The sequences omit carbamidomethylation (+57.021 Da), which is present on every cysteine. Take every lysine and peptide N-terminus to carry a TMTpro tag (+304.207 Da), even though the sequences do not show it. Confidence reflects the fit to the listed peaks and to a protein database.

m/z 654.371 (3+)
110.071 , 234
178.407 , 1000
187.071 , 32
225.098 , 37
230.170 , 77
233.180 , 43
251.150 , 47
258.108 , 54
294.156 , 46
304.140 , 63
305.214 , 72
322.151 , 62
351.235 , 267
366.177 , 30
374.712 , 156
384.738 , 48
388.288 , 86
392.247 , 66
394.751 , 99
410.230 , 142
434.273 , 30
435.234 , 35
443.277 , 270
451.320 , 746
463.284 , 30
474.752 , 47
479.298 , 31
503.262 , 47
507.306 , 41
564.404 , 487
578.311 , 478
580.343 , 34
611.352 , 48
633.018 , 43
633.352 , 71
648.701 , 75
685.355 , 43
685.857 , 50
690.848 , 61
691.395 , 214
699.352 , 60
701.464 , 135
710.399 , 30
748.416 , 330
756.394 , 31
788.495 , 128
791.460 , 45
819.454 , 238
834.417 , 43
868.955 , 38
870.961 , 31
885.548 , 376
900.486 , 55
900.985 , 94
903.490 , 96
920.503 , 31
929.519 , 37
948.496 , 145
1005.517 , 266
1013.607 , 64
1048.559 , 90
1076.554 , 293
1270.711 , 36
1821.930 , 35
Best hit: SADIGAEGAPSHLK
Posterior probability: 99%
Elemental formula: C73[13C]14H143N19[15N]4O27
Theoretical neutral mass: 1960.0875 Da
Intensity explained: 68%
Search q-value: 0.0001
Species: Homo sapiens
Neutral mass: 1960.091 Da
Peak labels: 110.071 (Imm-H); 187.071 (int AD); 225.098 (int SH); 251.150 (int HL); 258.108 (int GAE); 304.140 (int PSH-H2O); 305.214 (tag ion); 322.151 (int PSH); 351.235 (y3(2+)); 392.247 (b1); 394.751 (y4(2+)); 434.273 (y5-H2O(2+)); 435.234 (int PSHL); 443.277 (y5(2+)); 451.320 (y1); 463.284 (b2); 507.306 (y7(2+)); 564.404 (y2); 578.311 (b3); 691.395 (b4); 699.352 (b12(2+)); 701.464 (y3); 748.416 (b5); 788.495 (y4); 791.460 (a6); 819.454 (b6); 885.548 (y5); 920.503 (a7); 948.496 (b7); 1005.517 (b8); 1013.607 (y7); 1048.559 (a9); 1076.554 (b9); 1270.711 (y10)

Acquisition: The sample was obtained from Homo sapiens. Proteolysis: trypsin. Spectra were acquired by HCD fragmentation; the instrument was Orbitrap Fusion Lumos.